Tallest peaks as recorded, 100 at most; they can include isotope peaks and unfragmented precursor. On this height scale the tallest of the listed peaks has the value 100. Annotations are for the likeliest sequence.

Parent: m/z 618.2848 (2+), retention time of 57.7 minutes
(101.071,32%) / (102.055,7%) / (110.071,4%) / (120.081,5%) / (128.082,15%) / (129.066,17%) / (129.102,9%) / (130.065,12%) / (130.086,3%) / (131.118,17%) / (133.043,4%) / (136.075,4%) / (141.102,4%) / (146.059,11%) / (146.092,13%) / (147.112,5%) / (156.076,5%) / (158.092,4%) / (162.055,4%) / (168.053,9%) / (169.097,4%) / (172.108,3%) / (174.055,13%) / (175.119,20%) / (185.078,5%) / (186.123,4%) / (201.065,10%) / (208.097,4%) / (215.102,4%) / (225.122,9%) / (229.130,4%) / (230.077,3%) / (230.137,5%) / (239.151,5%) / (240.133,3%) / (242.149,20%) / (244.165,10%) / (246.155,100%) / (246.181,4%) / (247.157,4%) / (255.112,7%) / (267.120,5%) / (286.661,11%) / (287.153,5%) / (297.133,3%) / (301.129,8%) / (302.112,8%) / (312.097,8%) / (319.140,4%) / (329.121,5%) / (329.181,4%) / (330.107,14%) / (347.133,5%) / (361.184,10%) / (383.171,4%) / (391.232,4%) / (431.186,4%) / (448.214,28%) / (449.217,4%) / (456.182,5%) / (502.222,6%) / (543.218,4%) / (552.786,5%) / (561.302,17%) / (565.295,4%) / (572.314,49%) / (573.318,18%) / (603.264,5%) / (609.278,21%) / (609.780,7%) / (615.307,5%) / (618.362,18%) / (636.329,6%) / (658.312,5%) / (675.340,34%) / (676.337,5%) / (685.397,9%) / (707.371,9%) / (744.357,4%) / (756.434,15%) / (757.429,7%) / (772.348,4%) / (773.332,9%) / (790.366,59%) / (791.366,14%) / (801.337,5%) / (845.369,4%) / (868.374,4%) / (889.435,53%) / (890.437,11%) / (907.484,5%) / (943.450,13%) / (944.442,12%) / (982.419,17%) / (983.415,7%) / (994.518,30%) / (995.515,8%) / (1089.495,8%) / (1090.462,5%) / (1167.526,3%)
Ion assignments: 246.155 (y2), 790.366 (y7), 889.435 (y8), 675.340 (y6), 101.071 (a1), 448.214 (y4), 609.278 (precursor-H2O^2), 175.119 (y1), 561.302 (y5), 330.107 (b2-NH3), 791.366 (y7 M+1), 890.437 (y8 M+1), 361.184 (y3), 1089.495 (y9-H2O), 609.780 (precursor-H2O^2 M+1), 658.312 (y6-NH3), 676.337 (y6 M+1), 347.133 (b2), 329.121 (b2-H2O), 229.130 (y2-NH3), 319.140 (a2), 158.092 (y1-NH3), 543.218 (b4-H2O), 449.217 (y4 M+1), 215.102 (VD internal), 431.186 (y4-NH3), 247.157 (y2 M+1), 230.077 (DN internal)
Suggested sequence: QW[+31.9898]VDNLSDAR [strong, 90%]
PTMs: dioxidation on W2
Elemental formula: C51H78N16O20
Monoisotopic mass: 1234.5578 Da
Explained intensity: 44%
Bonds covered: 8 of 9
Order not shown by the fragments: Q1-W2

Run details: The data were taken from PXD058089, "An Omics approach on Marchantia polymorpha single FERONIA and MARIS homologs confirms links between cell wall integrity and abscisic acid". organism=Marchantia polymorpha. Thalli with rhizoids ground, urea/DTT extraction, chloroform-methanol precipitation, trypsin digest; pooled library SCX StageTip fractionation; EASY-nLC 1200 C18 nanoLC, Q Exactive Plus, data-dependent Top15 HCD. Experimental condition: run type: fraction series; material: thallus with rhizoids; pooled conditions: Tak-1, Tak-2, Mpfer-1, Mpmri-1; extract: strong cation exchange fractionation; fraction: SCX fraction 7. Cleavage enzyme: trypsin. Instrument: Q Exactive Plus (fragmentation by HCD).